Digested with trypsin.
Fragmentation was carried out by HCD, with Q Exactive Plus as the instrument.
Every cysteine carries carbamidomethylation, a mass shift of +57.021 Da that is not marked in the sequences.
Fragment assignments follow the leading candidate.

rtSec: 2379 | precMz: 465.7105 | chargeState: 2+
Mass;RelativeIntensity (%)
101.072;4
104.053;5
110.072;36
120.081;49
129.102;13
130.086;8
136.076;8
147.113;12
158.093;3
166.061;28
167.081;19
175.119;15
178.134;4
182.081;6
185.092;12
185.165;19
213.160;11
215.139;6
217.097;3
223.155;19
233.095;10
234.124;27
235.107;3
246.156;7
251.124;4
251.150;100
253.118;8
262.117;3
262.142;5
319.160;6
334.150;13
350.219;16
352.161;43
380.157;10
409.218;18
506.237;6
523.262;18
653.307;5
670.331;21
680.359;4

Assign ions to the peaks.
120.08: imm. F; 670.33: y5+; 409.22: y3+; 523.26: y4+; 175.12: y1+; 233.10: a2+; 136.08: imm. Y; 246.16: y2+; 506.24: y4-NH3+; 104.05: imm. M; 653.31: y5-NH3+; 158.09: y1-NH3+

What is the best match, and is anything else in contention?
EMFNYAR (very strong, 99%)

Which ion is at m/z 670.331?
Ion y5+ is the peak at m/z 670.331: the last 5 residues (FNYAR), charge 1+.